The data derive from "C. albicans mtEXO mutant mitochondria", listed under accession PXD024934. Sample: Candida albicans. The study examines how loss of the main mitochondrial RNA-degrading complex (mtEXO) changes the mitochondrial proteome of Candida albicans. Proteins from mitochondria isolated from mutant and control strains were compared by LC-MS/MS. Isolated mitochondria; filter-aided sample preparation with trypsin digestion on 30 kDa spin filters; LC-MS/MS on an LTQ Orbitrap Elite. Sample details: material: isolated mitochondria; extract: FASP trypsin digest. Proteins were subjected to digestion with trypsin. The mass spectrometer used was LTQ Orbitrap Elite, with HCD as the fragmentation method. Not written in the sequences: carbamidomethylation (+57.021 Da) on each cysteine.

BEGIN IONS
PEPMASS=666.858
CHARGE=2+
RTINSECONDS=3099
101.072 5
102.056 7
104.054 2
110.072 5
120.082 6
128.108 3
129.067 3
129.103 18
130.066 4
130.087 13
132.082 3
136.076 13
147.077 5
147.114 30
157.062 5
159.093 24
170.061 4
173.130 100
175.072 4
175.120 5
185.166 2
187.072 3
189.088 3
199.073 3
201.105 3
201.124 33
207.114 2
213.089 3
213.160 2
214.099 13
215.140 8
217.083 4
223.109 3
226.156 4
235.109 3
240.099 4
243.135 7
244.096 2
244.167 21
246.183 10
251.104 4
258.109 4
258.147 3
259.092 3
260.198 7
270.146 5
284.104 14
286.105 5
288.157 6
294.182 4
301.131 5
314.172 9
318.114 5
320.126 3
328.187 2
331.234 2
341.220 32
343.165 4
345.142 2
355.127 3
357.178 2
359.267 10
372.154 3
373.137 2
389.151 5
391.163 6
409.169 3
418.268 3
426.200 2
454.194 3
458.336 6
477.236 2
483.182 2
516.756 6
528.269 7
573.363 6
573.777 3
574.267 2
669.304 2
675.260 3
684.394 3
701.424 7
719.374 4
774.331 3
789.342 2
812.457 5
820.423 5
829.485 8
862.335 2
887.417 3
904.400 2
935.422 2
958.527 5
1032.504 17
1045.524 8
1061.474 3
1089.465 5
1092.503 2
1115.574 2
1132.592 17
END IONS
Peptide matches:
1. SLSSEQQDVLVK	99%
Chemical formula: C56H97N15O22
Matched intensity: 44%
Backbone bonds with an ion: 10 of 11
Source protein: Actin-related protein 2/3 complex subunit 5 (ARC15, Q59RN2)
Residues: 103-114
What each peak is: y(1) 147.11, y(2) 246.18, y(3) 359.27, y(4) 458.34, y(5) 573.36, y(6) 701.42, y(7) 829.49, y(8) 958.53, y(10) 1132.59, b(2) 201.12, b(3) 288.16, y(1)-H2O 129.10, y(1)-NH3 130.09, y(6)-NH3 684.39, y(7)-NH3 812.46, y(10)-NH3 1115.57, b(3)-H2O 270.15, b(4)-H2O 357.18, a(2) 173.13, internal DVL 328.19, internal QDV 343.17, internal SEQ 345.14, internal QQD 372.15, immonium Q 101.07, immonium E 102.06